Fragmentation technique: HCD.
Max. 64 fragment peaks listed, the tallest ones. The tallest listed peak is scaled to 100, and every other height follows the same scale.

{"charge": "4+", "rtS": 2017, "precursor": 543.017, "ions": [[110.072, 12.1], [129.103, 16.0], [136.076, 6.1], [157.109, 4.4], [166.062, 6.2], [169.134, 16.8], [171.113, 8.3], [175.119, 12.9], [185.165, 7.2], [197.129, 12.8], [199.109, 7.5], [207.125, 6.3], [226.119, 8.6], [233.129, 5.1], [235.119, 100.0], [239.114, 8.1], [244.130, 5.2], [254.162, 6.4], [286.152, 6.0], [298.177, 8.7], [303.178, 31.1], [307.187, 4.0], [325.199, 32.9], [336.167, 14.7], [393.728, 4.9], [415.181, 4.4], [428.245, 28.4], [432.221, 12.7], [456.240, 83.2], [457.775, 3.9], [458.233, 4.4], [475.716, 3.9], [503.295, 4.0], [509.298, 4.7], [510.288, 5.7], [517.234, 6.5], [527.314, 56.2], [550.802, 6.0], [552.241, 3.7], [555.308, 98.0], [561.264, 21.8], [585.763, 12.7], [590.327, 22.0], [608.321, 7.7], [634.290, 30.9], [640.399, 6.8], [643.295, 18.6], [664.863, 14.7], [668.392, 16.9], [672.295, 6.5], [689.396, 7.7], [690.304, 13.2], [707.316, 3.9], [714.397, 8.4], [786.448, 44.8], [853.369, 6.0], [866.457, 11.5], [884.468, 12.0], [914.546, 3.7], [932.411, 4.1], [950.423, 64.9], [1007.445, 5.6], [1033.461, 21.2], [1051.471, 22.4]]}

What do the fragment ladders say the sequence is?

With a charge of 4+, the precursor at m/z 543.017 amounts to 2168.039 Da as a neutral molecule.

y series, read from the C-terminus, beginning at water plus a proton (19.018):
y1 175.119: +156.101 = R
y2 303.178: +128.059 = Q
y3 432.221: +129.043 = E
y4 561.264: +129.043 = E
y5 690.304: +129.040 = E
y6 853.369: +163.065 = Y
y7 950.423: +97.054 = P
y8 1051.471: +101.048 = T
What remains between the final y ion and the whole peptide (MH+)? 1117.58 = an open gap

b ladder as read from the N-terminus, with a proton (1.007) as the base:
b2 254.162: +253.155 = a gap that may be P + R (this step gives no order)
b3 325.199: +71.037 = A
b4 456.240: +131.041 = M
b5 555.308: +99.068 = V
b6 668.392: +113.084 = L/I
b8 884.468: +216.076 = a gap that may be D + T, or E + S (this step gives no order)

Joining the ladders at b 884.468 and y 1051.471: 234.11 = a gap that may be A + Y, or F + S, or H + P (this step gives no order)

These singly charged ions give only part of the sequence: [253.155 Da]AMVL[216.076 Da][234.11 Da]TPYEEEQR. I and L are not distinguished.

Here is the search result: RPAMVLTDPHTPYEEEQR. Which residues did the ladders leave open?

RP accounts for the 253.155 gap (calc. 253.154).
TD accounts for the 216.076 gap (calc. 216.075).
PH accounts for the 234.11 gap (calc. 234.112).
Whole peptide: calculated 2168.032 Da, measured 2168.039.

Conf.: 99%
Labelled peaks:
m/z 110.07: imm. H
m/z 136.08: imm. Y
m/z 157.11: y1-H2O
m/z 171.11: internal TP-CO
m/z 175.12: y1
m/z 199.11: internal TP
m/z 207.13: internal PH-CO
m/z 235.12: internal PH
m/z 239.11: internal HT
m/z 254.16: b2
m/z 286.15: y2-NH3
m/z 303.18: y2
m/z 307.19: b3-H2O
m/z 325.20: b3
m/z 336.17: internal PHT
m/z 428.25: a4
m/z 432.22: y3
m/z 456.24: b4
m/z 475.72: y7^2
m/z 517.23: y8-H2O^2
m/z 527.31: a5
m/z 555.31: b5
m/z 561.26: y4
m/z 585.76: y9-H2O^2
m/z 634.29: y10-H2O^2
m/z 640.40: a6
m/z 643.30: y10^2
m/z 668.39: b6
m/z 672.30: y5-H2O
m/z 690.30: y5
m/z 853.37: y6
m/z 866.46: b8-H2O
m/z 884.47: b8
m/z 932.41: y7-H2O
m/z 950.42: y7
m/z 1033.46: y8-H2O
m/z 1051.47: y8